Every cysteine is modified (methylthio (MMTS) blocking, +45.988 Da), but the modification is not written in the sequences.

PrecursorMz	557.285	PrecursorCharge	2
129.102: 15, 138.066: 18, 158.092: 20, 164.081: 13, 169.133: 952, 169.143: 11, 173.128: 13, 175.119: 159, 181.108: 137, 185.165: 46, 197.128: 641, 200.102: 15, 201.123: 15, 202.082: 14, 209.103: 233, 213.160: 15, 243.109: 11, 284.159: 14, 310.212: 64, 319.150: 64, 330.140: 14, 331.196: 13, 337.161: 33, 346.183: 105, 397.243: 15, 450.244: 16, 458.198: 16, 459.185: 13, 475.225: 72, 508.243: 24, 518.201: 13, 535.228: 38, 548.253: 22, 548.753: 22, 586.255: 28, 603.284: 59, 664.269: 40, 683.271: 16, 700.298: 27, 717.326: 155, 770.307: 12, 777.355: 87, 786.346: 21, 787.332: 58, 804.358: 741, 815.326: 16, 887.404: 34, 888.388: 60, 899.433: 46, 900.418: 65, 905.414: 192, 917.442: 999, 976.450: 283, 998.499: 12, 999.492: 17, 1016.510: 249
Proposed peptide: PVISNQEGNR
Estimated confidence: firm
Not ruled out: -
Modifications: none
Chemical formula: C45H76N16O17
Intensity explained: 76%
Observed mass: 1112.555 Da
Peptide ends: one end was not made by the enzyme
Annotation: y1-NH3 (158.09), a2 (169.13), int(IS-CO) (173.13), y1 (175.12), int(VI-CO) (185.17), b2 (197.13), int(IS) (201.12), int(SN) (202.08), int(VI) (213.16), int(NQ) (243.11), b3 (310.21), int(SNQ) (330.14), y3 (346.18), b4 (397.24), y4-NH3 (458.20), int(SNQE) (459.19), y4 (475.23), y5-NH3 (586.26), y5 (603.28), y6-NH3 (700.30), y6 (717.33), y7-H2O (786.35), y7-NH3 (787.33), y7 (804.36), y8-H2O (899.43), y8-NH3 (900.42), y8 (917.44), y9-H2O (998.50), y9-NH3 (999.49), y9 (1016.51)

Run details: Material from Marchantia polymorpha was analysed. The protease here was trypsin. Recorded with HCD fragmentation (instrument: Orbitrap Exploris 480).